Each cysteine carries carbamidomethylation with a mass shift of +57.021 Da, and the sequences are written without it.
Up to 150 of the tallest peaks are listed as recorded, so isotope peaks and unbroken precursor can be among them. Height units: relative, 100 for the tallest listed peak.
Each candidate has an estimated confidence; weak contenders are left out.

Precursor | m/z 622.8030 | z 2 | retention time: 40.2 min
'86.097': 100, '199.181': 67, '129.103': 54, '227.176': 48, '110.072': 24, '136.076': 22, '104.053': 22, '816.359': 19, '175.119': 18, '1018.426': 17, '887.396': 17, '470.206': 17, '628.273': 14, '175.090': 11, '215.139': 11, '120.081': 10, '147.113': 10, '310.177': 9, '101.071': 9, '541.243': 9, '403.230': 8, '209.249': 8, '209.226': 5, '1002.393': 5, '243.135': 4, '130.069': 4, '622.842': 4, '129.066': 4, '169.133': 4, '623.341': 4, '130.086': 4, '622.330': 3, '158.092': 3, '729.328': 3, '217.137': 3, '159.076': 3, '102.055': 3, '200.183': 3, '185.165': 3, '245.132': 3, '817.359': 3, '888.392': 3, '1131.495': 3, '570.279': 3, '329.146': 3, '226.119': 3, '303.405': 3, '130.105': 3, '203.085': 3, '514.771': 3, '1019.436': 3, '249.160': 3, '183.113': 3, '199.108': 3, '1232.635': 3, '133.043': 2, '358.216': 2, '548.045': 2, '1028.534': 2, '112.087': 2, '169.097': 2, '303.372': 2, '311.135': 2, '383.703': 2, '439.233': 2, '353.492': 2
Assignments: imm L/I at 86.097; a2 at 199.181; y1-H2O at 129.103; b2 at 227.176; imm Y at 136.076; imm M at 104.053; y7 at 816.359; y9 at 1018.426; y8 at 887.396; y3 at 470.206; y5 at 628.273; MA-CO internal at 175.090; y1 at 147.113; y2 at 310.177; y4 at 541.243; y1-NH3 at 130.086; y6 at 729.328; LM-CO internal at 217.137; AS internal at 159.076; a2 isotope at 200.183; LM internal at 245.132; y7 isotope at 817.359; y8 isotope at 888.392; y1-H2O isotope at 130.105; MA internal at 203.085; y9 isotope at 1019.436; imm C(cam) at 133.043; b3 at 358.216
Best match: LLMASTSACYK (0.99)
Elemental formula: C53H89N13O17S2
Intensity explained: 72%
Backbone bonds with an ion: 9 of 10
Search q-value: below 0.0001
Precursor neutral mass: 1243.591 Da
Order not shown by the fragments: none

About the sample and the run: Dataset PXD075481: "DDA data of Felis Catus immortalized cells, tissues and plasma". Organism of origin: Felis catus. Sample details: material: brain tissue; health: healthy. The peptides result from digestion with trypsin. Acquisition details: instrument Q Exactive HF, fragmentation HCD.